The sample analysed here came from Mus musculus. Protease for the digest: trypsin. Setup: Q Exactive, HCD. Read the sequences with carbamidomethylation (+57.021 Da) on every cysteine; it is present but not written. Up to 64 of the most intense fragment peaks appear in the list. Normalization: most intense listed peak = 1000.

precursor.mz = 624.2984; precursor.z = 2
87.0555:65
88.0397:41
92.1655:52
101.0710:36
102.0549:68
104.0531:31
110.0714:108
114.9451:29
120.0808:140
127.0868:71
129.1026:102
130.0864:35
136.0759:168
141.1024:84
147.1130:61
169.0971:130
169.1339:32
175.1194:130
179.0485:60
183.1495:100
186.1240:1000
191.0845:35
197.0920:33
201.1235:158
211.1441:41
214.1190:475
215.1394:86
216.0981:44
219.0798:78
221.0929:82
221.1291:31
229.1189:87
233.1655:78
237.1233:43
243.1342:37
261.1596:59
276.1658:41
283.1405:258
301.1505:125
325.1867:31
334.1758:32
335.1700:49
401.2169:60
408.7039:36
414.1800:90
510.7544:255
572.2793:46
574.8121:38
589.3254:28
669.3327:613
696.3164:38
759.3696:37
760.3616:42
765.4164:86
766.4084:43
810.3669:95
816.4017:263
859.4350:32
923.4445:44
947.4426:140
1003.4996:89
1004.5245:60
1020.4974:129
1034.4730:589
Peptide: NVSMFPGNPER (almost certain)
Calculated mass: 1246.5765 Da
Mass error: +4.6 ppm
Bond coverage: 7 of 10
From protein: Solute carrier family 12 member 5 (Slc12a5, Q91V14)
Residues: 833-843
Organism: Mus musculus
Observed mass: 1246.582 Da
Order taken from the database: N1-V2, G7-N8, P9-E10
What each peak is: 186.1240 (a2+); 669.3327 (y6+); 1034.4730 (y9+); 214.1190 (b2+); 816.4017 (y7+); 283.1405 (b3-H2O+); 947.4426 (y8+); 120.0808 (immonium F); 175.1194 (y1+); 301.1505 (b3+); 414.1800 (b4-H2O+); 219.0798 (internal SM); 102.0549 (immonium E); 87.0555 (a1+); 401.2169 (y3+); 335.1700 (y6++); 572.2793 (y5+); 408.7039 (y7++); 191.0845 (internal SM-CO); 197.0920 (b2-NH3+); 104.0531 (immonium M)